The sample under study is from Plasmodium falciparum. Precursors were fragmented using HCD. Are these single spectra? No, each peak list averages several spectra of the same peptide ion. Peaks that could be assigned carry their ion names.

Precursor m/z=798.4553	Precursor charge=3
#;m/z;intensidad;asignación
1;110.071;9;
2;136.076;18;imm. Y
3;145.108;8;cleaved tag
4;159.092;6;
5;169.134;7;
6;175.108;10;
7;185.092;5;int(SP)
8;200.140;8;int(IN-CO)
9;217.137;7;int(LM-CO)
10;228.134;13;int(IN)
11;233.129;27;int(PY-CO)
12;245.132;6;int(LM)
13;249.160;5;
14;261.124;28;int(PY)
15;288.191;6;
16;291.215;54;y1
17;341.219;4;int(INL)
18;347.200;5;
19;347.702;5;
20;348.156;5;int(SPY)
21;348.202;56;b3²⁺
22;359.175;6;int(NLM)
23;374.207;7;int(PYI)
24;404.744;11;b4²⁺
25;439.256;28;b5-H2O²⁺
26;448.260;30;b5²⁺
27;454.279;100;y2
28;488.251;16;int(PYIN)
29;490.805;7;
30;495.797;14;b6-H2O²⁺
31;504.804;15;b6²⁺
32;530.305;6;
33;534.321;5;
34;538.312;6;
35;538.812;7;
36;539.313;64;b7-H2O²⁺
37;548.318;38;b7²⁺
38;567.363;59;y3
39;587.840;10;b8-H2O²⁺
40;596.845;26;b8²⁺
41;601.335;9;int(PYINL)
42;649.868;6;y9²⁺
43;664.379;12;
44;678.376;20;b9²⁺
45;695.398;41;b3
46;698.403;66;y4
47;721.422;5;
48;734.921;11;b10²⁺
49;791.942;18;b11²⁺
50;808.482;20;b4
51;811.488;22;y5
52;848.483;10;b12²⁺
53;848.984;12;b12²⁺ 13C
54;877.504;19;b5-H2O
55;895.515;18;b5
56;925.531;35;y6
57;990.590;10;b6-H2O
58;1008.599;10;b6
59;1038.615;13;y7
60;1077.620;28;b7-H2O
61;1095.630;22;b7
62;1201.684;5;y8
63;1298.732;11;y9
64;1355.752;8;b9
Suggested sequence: [+144.1021]-K[+144.1021]YDISLSPYINLMIYK[+144.1021] (99%)
Mods: an iTRAQ 4-plex tag on the N-terminus, an iTRAQ 4-plex tag on K1 and an iTRAQ 4-plex tag on K16 | Calculated mass: 2392.3442 Da | Cleavages seen: 13 of 15 | Taxon: Plasmodium falciparum | Residues whose order the peaks leave open: K1-D3